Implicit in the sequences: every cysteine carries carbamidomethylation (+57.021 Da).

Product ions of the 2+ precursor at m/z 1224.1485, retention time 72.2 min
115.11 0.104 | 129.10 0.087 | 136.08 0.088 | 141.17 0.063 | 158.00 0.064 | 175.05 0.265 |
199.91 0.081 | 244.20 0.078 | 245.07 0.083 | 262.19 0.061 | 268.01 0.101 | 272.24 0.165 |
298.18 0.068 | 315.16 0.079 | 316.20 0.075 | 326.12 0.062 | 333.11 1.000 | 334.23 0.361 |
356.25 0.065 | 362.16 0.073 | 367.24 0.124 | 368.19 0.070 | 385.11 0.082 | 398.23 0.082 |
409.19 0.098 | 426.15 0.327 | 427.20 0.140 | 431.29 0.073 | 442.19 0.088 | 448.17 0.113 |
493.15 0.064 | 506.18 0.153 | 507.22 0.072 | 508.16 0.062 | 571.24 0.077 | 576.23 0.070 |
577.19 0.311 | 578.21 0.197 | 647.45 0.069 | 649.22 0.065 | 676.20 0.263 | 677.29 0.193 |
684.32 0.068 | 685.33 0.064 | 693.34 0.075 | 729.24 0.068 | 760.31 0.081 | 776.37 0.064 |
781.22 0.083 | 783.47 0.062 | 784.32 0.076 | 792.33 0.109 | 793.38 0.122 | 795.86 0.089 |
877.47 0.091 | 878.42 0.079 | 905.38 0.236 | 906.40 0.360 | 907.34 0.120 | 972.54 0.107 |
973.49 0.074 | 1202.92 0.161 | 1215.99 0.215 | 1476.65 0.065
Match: [Glu->pyro-Glu]-EGTRPAVVIPTNEELVIAQDASR (low, 45%); else something unlisted (low, 55%)
Peak annotations:
115.11 0.104 ? | 129.10 0.087 ? | 136.08 0.088 ? | 141.17 0.063 ? | 158.00 0.064 y1-NH3 | 175.05 0.265 y1 |
199.91 0.081 ? | 244.20 0.078 y2-H2O | 245.07 0.083 y2-NH3 | 262.19 0.061 y2 | 268.01 0.101 ? | 272.24 0.165 ? |
298.18 0.068 ? | 315.16 0.079 y3-H2O | 316.20 0.075 ? | 326.12 0.062 ? | 333.11 1.000 y3 | 334.23 0.361 ? |
356.25 0.065 ? | 362.16 0.073 ? | 367.24 0.124 ? | 368.19 0.070 ? | 385.11 0.082 ? | 398.23 0.082 a4 |
409.19 0.098 b4-NH3 | 426.15 0.327 b4 | 427.20 0.140 ? | 431.29 0.073 ? | 442.19 0.088 ? | 448.17 0.113 y4 |
493.15 0.064 ? | 506.18 0.153 b5-NH3 | 507.22 0.072 ? | 508.16 0.062 ? | 571.24 0.077 ? | 576.23 0.070 ? |
577.19 0.311 b6-NH3 | 578.21 0.197 ? | 647.45 0.069 y6 | 649.22 0.065 ? | 676.20 0.263 b7-NH3 | 677.29 0.193 ? |
684.32 0.068 ? | 685.33 0.064 ? | 693.34 0.075 b7 | 729.24 0.068 ? | 760.31 0.081 y7 | 776.37 0.064 ? |
781.22 0.083 ? | 783.47 0.062 ? | 784.32 0.076 ? | 792.33 0.109 b8 | 793.38 0.122 ? | 795.86 0.089 ? |
877.47 0.091 a9 | 878.42 0.079 ? | 905.38 0.236 b9 | 906.40 0.360 ? | 907.34 0.120 ? | 972.54 0.107 y9 |
973.49 0.074 y9+i | 1202.92 0.161 ? | 1215.99 0.215 ? | 1476.65 0.065 ?

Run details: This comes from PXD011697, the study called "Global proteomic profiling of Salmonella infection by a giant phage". The sample was taken from Salmonella phage SPN3US. Sample conditions: material: cells; medium: M9CA medium with glucose. The protein sample was treated with trypsin for digestion. The instrument was Orbitrap Fusion Lumos. MS2 resolution: low (0.5 m/z tolerance).